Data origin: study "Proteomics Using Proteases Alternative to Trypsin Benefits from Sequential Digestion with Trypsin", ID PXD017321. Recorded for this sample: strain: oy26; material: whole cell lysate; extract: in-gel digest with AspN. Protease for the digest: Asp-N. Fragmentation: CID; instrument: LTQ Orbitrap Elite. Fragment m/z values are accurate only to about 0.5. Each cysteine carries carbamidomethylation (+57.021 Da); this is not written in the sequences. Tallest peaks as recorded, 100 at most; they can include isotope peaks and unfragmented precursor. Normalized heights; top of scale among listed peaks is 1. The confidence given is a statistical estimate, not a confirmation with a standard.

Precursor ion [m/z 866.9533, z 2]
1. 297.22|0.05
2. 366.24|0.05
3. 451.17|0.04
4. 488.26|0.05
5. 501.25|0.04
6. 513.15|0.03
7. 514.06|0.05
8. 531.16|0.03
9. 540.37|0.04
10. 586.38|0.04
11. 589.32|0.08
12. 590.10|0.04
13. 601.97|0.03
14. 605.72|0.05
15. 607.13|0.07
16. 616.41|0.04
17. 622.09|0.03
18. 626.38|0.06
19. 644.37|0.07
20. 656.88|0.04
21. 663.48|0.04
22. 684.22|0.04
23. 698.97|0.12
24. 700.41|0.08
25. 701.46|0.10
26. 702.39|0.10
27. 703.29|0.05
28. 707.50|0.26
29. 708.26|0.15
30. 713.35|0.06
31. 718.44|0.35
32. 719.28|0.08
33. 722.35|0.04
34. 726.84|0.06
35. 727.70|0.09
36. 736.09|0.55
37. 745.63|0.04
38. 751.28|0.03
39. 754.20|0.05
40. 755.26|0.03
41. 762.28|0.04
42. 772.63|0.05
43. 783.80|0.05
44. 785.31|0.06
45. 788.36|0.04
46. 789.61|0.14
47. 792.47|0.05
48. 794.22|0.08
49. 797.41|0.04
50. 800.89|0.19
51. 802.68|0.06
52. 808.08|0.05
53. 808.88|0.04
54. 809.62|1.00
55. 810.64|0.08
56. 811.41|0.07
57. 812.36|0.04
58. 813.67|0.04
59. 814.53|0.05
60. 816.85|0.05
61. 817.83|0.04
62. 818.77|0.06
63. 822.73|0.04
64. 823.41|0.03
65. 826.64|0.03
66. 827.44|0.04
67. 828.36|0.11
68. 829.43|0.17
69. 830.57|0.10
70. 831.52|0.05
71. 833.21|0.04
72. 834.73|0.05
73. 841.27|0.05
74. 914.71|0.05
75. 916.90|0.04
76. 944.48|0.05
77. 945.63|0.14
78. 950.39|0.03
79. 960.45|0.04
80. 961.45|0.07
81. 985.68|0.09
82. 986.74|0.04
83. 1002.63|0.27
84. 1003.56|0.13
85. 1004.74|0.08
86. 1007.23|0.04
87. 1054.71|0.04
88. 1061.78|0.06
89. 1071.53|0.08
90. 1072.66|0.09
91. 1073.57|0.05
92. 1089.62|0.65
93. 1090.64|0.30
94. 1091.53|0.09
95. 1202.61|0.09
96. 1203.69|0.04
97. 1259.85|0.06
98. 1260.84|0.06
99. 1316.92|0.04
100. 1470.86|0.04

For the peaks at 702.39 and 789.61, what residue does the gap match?
Spacing 87.22 -> serine (S), residue mass 87.03.

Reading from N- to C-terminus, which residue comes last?
Lysine (K)

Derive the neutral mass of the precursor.
The calculation (m/z − 1.00728) × 2 returns 1731.892 Da.

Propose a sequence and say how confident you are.
DFGPGGISGVGSLTRANK
Confidence: 0.99
Close rivals: -

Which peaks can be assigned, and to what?
  809.62 y17++
  1089.62 y11+
  736.09 y16++
  1090.64 y11+ M+1
  1002.63 y10+
  707.50 y15++
  829.43 y8-NH3+
  945.63 y9+
  789.61 y7+
  1003.56 y10+ M+1
  828.36 y8-H2O+
  702.39 y6+
  830.57 y8-NH3+ M+1
  701.46 b15++
  985.68 y10-NH3+
  1072.66 y11-NH3+
  1202.61 y12+
  1071.53 y11-H2O+
  794.22 b17++
  589.32 y5+
  644.37 b7+
  713.35 b8-H2O+
  1259.85 y13+
  626.38 b7-H2O+
  488.26 y4+
  1073.57 y11-NH3+ M+1
  944.48 b11+
  788.36 b9+
  986.74 y10-NH3+ M+1
  616.41 a7+
  1203.69 y12+ M+1
  1470.86 y16+
  531.16 b6+
  513.15 b6-H2O+

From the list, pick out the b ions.
b6, b7, b9, b11, b15 and b17.

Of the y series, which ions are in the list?
y4, y5, y6, y7, y9, y10, y11, y12, y13, y15, y16 and y17.

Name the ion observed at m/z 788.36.
m/z 788.36 is due to b9+, that is, the first 9 residues (DFGPGGISG), charge 1+.